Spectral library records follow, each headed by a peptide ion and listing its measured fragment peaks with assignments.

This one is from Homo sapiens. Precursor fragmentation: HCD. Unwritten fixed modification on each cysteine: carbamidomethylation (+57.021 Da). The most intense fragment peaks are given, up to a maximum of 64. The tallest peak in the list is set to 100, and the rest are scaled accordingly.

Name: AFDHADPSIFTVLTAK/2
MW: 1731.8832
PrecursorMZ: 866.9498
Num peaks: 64
110.071 100 Imm-H
120.081 80 Imm-F
129.102 42 y1-H2O
130.086 18 y1-NH3
136.076 14
147.113 43 y1
166.733 14
185.164 31 int VL-CO
200.138 10 y2-H2O
209.104 12 int HA
213.159 15 int VL
215.140 14 int LT
218.150 52 y2
223.816 9
225.098 26 int DH-CO
253.093 34 int DH
262.745 9
266.150 11
319.197 61 y3
324.130 29 int DHA
397.247 9
432.281 34 y4
439.157 16 int DHAD
443.202 49 a4
468.708 11
471.198 55 b4
514.239 21 a5
531.351 16 y5
542.235 41 b5
577.692 9
592.772 28 b11-H2O++
601.776 16 b11++
627.333 11
632.394 12 y6
657.263 92 b6
676.081 9
678.400 10
700.380 13 y13++
700.884 21 y13++ 13C
779.465 10 y7
808.443 10
823.337 19 b8-H2O
921.479 24
937.432 18
954.429 62 b9
1020.542 17
1021.549 20
1056.338 10
1073.513 12
1076.631 68 y10
1078.626 10
1101.494 15 b10
1184.537 32 b11-H2O
1191.653 34 y11
1202.546 17 b11
1220.676 9
1221.668 29
1262.684 12
1263.699 15
1284.603 10
1301.603 17 b12
1497.709 10
1508.998 9
1520.773 19
Confidence: secure, 99%

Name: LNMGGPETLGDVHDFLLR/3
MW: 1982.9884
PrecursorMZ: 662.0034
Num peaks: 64
104.053 21 Imm-M
110.072 12 Imm-H
120.081 30 Imm-F
127.087 10 int GP-CO
129.103 15
130.087 9
136.076 13
147.113 19
155.082 13 int GP
159.092 16
170.093 9
175.119 26 y1
183.113 36
199.108 10 int PE-CO
200.140 20 a2
202.083 28
210.026 17
211.108 30 b2-NH3
215.139 13 int TL
218.096 10 int NM-CO
227.103 28 int PE
228.135 100 b2
246.091 12 int NM
258.146 10
260.106 10
260.197 14
284.124 10 int GPE
286.140 14 int LGD
288.203 10 y2
302.154 10
310.140 12 int PET-H2O
315.166 15
328.151 14 int PET
341.146 9 int GGPE
400.725 14 y6++
401.288 9 y3
450.260 14 y7++
476.303 14
494.312 27
496.263 11
504.602 9
536.283 20 y9++
538.289 10
548.356 34 y4
592.825 14 y10++
643.355 45 y11++
644.368 14
680.832 26
685.357 12
756.397 44 y13++
784.907 23 y14++
800.442 37 y6
804.415 12 y15-H2O++
813.419 38 y15++
878.938 19 y16++
899.511 32 y7
904.497 9
923.467 16
997.383 14
1014.539 21 y8
1062.637 11
1071.560 100 y9
1184.644 40 y10
1285.694 26 y11
Confidence: secure, 99%

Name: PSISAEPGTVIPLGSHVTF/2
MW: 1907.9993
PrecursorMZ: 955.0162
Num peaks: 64
110.073 7 Imm-H
157.099 8 a2
167.083 19 b2-H2O
173.129 3 int SI-CO
185.093 36 b2
194.407 3
201.125 7 int SI
252.174 5
268.166 3 int PLG
270.184 5 a3
280.168 31 b3-H2O
288.121 8 int SAE
298.177 17 b3
307.141 7
325.151 7
327.205 5
355.198 14 int PGTV
366.794 4
367.200 18 b4-H2O
385.211 22 b4
420.225 5
428.251 5 a5
438.237 21 b5-H2O
454.196 7
456.248 19 b5
468.286 9 int PGTVI
472.208 5
492.260 7 int PLGSH
494.273 6
503.264 6 y4
540.283 4
549.268 6
557.295 16 a6
567.280 33 b6-H2O
585.293 58 b6
591.325 29 int PLGSHV
644.339 6
647.320 7 y6
674.369 5
692.376 8
701.544 5
823.866 5
839.452 7 y8-H2O
840.429 6
857.460 90 y8
857.609 5
921.470 7 b10-H2O
939.485 9 b10
946.994 6
959.536 19
970.539 19 y9
1052.566 7 b11
1058.603 15
1059.615 16
1069.581 5
1159.656 7
1306.714 8 y13-H2O
1324.736 97 y13
1325.737 100 y13 13C
1436.739 8
1473.114 5
1524.813 6 y15
1611.847 8 y16
1612.851 17
Confidence: secure, 99%

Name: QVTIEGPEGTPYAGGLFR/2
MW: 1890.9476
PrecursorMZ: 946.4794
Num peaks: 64
101.071 21 a1
110.071 10
120.081 16 Imm-F
129.102 19
136.075 13 Imm-Y
147.112 9
155.081 25 int GP
175.119 24 y1
182.128 18
183.112 32 int VT-H2O
187.144 24 int TI-CO
197.128 6 int TI-H2O
200.139 56 a2
201.123 6 int VT
210.123 18 b2-H2O
211.107 9 b2-NH3
212.102 7
215.139 19 int TI
227.102 9 int PE
228.134 47 b2
230.113 13
243.132 8 int IE
284.124 12 int EGP
293.160 9
294.144 10
300.155 6 int IEG
311.171 51 b3-H2O
312.152 25 b3-NH3
322.187 8 y2
327.165 24
329.181 38 b3
367.160 7
379.233 13
385.170 7 int PEGT
396.262 8
397.244 14
406.246 8
407.225 14
424.256 19 b4-H2O
425.237 14 b4-NH3
534.727 6
535.220 7
549.314 16 y5
553.295 19 b5-H2O
571.301 6 b5
584.263 6
610.319 9 b6-H2O
620.361 10
632.814 8 y12++
880.465 91 y8
899.968 6
905.976 11
928.466 10
937.480 14 p-H2O++
981.507 13 y9
982.496 6
1038.536 37 y10
1167.556 6
1264.628 57 y12
1321.651 100 y13
1432.677 12 y14-H2O
1450.691 51 y14
1563.775 11 y15
1664.827 18 y16
Confidence: secure, 99%